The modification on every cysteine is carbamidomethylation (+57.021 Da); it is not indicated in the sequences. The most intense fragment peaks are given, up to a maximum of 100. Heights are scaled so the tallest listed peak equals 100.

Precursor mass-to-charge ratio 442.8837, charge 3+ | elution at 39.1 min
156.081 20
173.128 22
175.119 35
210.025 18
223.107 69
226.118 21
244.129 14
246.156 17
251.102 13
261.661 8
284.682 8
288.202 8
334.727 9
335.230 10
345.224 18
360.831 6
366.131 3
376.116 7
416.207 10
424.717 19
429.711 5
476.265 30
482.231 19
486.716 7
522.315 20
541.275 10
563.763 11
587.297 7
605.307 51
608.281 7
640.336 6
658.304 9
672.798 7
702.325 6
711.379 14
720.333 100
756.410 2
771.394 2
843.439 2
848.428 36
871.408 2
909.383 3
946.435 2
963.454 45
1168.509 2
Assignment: LSYDKDEMVAR
Posterior probability: 99%
Modified residues: none | Molecular formula: C56H91N15O20S | Matched intensity: 72% | Bond coverage: 9 of 10
Assigned peaks: 173.128: a2, 175.119: y1, 223.107: int SY-28, 244.129: int DK, 246.156: y2, 251.102: int SY, 345.224: y3, 366.131: int SYD, 376.116: int DEM, 416.207: y7-17^2+, 424.717: y7^2+, 476.265: y4, 482.231: y8^2+, 563.763: y9^2+, 587.297: y5-18, 605.307: y5, 702.325: y6-18, 720.333: y6, 848.428: y7, 946.435: y8-17, 963.454: y8

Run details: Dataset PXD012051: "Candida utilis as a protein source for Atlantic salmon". Origin (species): Salmo salar. Experimental condition: material: blood plasma. The protease used was trypsin. Mass spectrometer: Q Exactive.